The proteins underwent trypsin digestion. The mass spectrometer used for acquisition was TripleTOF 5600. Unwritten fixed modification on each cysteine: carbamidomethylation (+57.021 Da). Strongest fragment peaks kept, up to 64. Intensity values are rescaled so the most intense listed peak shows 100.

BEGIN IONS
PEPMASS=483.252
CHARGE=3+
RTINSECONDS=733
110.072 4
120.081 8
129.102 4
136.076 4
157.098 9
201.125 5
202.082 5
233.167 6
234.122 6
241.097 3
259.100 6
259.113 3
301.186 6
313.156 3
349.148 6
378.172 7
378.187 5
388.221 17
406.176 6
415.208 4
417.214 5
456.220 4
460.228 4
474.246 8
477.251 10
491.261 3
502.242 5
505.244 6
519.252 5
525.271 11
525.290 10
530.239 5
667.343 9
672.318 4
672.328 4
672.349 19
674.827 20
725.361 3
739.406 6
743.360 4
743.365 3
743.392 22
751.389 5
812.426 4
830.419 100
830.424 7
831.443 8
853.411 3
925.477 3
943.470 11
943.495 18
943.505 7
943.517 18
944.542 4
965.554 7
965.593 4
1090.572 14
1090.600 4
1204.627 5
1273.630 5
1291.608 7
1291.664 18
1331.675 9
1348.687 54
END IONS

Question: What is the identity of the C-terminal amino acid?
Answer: Lysine (K).

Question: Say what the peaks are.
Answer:
301.186,y3 +GPK
388.221,y4 +S
525.271,y5 +H
672.349,y6 +F
743.392,y7 +A
830.419,y8 +S
943.495,y9 +L
1090.572,y10 +F
1204.627,y11 +N
1291.664,y12 +S
1348.687,y13 +G
674.827,y13 2+
157.098,b2 +VG
505.244,b5 +SNF
725.361,y7-H2O
925.477,y9-H2O
1273.630,y12-H2O
129.102,a2
477.251,parent-H2O 3+
201.125,internal LS
202.082,internal SN
406.176,internal GSNF
110.072,immonium H
120.081,immonium F

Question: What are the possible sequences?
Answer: VGSNFLSAFHSGPK
Match confidence: secure
Also possible: none in contention

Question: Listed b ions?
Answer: b2 and b5.

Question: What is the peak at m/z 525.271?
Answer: That peak, m/z 525.271, is y5: the last 5 residues (HSGPK), charge 1+.

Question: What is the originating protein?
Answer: Aspartate aminotransferase (A0A0K0EDK9), residues 134 to 147 (other genes whose proteins hold it: 1).

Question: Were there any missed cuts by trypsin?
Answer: None were missed.